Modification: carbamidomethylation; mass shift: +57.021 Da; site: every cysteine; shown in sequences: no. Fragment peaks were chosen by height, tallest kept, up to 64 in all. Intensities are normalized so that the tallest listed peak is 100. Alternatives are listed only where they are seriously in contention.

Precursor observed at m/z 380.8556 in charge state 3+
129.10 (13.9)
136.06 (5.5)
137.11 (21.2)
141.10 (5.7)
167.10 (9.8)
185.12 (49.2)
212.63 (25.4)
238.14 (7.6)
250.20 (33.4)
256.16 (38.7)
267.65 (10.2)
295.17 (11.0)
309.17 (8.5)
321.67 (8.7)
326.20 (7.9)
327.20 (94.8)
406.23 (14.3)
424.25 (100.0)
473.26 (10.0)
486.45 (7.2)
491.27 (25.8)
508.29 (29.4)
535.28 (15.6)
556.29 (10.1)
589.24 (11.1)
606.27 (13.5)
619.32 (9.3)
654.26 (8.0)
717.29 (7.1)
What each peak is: [(185.12, "y1 +R(+10.01)"), (256.16, "y2 +A"), (327.20, "y3 +A"), (424.25, "y4 +P"), (212.63, "y4^2"), (250.20, "b2 +K(+8.01)L"), (589.24, "b5 +S(+79.97)GD"), (535.28, "y5-17"), (491.27, "b5-98"), (619.32, "b6-98")]
Top candidate: K(+8.01)LS(+79.97)GDQPAAR(+10.01) (99%)
Mods: a heavy SILAC label on K1, phosphorylation on S3 and a heavy SILAC label on R10
Monoisotopic mass: 1139.5455 Da
Mass error: -0.5 ppm
Intensity explained: 66%
Organism: Homo sapiens
Order taken from the database: K1-L2, S3-D5

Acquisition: The biological material was derived from Homo sapiens. Spectra from Orbitrap Fusion.